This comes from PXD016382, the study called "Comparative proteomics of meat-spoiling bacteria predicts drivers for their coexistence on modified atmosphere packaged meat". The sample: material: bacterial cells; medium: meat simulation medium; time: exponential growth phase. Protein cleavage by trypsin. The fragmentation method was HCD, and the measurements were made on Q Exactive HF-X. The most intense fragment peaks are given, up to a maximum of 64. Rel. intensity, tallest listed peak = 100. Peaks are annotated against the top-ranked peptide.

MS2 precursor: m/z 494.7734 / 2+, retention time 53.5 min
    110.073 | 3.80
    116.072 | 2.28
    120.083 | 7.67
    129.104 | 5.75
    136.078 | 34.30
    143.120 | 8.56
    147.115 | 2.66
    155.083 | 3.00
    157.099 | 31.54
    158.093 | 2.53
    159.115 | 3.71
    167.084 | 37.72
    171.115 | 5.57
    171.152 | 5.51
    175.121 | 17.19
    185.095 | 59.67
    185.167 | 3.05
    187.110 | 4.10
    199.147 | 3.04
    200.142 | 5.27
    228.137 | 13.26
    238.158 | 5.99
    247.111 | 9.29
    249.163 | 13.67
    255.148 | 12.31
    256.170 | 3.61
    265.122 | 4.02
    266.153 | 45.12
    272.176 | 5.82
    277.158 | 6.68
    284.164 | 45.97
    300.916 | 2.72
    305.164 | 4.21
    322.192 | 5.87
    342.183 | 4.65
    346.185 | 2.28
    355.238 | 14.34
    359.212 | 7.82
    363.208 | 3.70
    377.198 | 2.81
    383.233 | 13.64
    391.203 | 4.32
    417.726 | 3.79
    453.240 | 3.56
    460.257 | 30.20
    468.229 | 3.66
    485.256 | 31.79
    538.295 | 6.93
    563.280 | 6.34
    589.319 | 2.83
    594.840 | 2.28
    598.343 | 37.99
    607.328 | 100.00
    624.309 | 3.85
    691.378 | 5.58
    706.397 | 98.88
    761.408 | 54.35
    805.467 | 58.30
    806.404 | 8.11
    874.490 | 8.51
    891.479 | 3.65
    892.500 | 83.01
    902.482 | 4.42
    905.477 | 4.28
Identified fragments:
- 120.083: imm F
- 136.078: imm Y
- 158.093: y1-NH3
- 175.121: y1
- 200.142: a3
- 228.137: b3
- 305.164: y2-NH3
- 322.192: y2
- 363.208: a4
- 391.203: b4
- 468.229: y3-NH3
- 485.256: y3
- 598.343: y4
- 761.408: y5
- 874.490: y6
Interpretation: GGIYLYFR
Reliability: 99%
Next best: none close
Chemical formula: C49H69N11O11
Theoretical neutral mass: 987.5178 Da
Share of listed intensity explained: 23%
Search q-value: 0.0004
Precursor neutral mass: 987.532 Da
Residues the ladder does not order: none